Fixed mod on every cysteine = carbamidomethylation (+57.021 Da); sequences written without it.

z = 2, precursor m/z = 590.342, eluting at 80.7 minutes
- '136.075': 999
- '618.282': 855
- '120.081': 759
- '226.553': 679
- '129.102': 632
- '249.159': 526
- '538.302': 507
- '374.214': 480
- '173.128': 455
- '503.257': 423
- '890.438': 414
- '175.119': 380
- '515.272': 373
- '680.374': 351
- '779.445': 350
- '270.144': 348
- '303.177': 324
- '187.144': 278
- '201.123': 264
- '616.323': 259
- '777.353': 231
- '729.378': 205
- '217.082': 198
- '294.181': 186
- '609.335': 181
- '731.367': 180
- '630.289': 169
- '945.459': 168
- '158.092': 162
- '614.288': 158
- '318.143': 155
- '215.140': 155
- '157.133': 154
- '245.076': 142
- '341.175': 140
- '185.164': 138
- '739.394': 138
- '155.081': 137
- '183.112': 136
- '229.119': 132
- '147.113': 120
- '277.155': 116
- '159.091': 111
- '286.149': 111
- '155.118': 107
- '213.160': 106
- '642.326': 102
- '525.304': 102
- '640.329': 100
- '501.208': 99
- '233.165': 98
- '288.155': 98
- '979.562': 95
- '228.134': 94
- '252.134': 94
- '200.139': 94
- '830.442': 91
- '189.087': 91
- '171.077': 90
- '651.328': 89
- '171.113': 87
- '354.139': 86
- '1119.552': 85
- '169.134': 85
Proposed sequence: LSSIVAAPFFK (99%)
Modifications: none
Chemical formula: C58H90N12O14
Calculated monoisotopic mass: 1178.6699 Da
Explained intensity: 30%
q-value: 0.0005
Protein: Cell division protein FtsI/penicillin-binding protein 2 (Ferpe_2059, H9UF12)
Organism: Fervidobacterium pennivorans
Observed mass: 1178.669 Da
Ion assignments:
- '136.075': 999 = ?
- '618.282': 855 = ?
- '120.081': 759 = F immonium
- '226.553': 679 = ?
- '129.102': 632 = y1-18
- '249.159': 526 = ?
- '538.302': 507 = y4
- '374.214': 480 = ?
- '173.128': 455 = a2
- '503.257': 423 = ?
- '890.438': 414 = ?
- '175.119': 380 = ?
- '515.272': 373 = ?
- '680.374': 351 = y6
- '779.445': 350 = y7
- '270.144': 348 = b3-18
- '303.177': 324 = ?
- '187.144': 278 = ?
- '201.123': 264 = b2
- '616.323': 259 = ?
- '777.353': 231 = ?
- '729.378': 205 = ?
- '217.082': 198 = ?
- '294.181': 186 = y2
- '609.335': 181 = y5
- '731.367': 180 = ?
- '630.289': 169 = ?
- '945.459': 168 = ?
- '158.092': 162 = ?
- '614.288': 158 = ?
- '318.143': 155 = ?
- '215.140': 155 = ?
- '157.133': 154 = ?
- '245.076': 142 = ?
- '341.175': 140 = ?
- '185.164': 138 = ?
- '739.394': 138 = ?
- '155.081': 137 = ?
- '183.112': 136 = b2-18
- '229.119': 132 = ?
- '147.113': 120 = y1
- '277.155': 116 = y2-17
- '159.091': 111 = ?
- '286.149': 111 = ?
- '155.118': 107 = ?
- '213.160': 106 = ?
- '642.326': 102 = ?
- '525.304': 102 = ?
- '640.329': 100 = ?
- '501.208': 99 = ?
- '233.165': 98 = ?
- '288.155': 98 = b3
- '979.562': 95 = y9
- '228.134': 94 = ?
- '252.134': 94 = ?
- '200.139': 94 = ?
- '830.442': 91 = ?
- '189.087': 91 = ?
- '171.077': 90 = ?
- '651.328': 89 = ?
- '171.113': 87 = ?
- '354.139': 86 = ?
- '1119.552': 85 = ?
- '169.134': 85 = ?

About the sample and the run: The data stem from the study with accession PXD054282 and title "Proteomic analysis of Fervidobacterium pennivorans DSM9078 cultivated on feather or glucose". This one is from Fervidobacterium pennivorans DSM 9078. Sample conditions: strain: DSM 9078; genome: CP003260. The protease used was trypsin. The data come from Orbitrap Exploris 480.